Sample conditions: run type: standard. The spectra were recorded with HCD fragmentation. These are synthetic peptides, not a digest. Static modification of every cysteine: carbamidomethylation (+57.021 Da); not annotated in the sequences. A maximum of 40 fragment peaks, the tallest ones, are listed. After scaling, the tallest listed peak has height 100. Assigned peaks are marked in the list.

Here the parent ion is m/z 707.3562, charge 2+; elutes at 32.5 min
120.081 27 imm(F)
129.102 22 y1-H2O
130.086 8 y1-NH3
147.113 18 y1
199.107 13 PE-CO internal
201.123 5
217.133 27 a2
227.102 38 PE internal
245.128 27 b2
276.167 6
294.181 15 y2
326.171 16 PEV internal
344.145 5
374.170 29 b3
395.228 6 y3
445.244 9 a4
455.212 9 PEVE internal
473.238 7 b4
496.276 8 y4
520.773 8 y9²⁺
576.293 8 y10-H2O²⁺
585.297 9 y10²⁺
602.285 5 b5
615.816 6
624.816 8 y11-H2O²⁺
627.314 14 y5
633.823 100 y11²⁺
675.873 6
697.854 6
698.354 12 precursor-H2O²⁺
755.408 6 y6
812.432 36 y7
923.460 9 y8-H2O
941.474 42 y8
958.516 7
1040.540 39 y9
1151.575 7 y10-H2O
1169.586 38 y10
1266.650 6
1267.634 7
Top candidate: FPEVEGKMTTFK, probability 0.99
Chemical formula: C65H100N14O19S | Theoretical neutral mass: 1412.7010 Da | Error: -2.2 ppm | Matched intensity: 92% | Observed mass: 1412.698 Da | Order taken from the database: none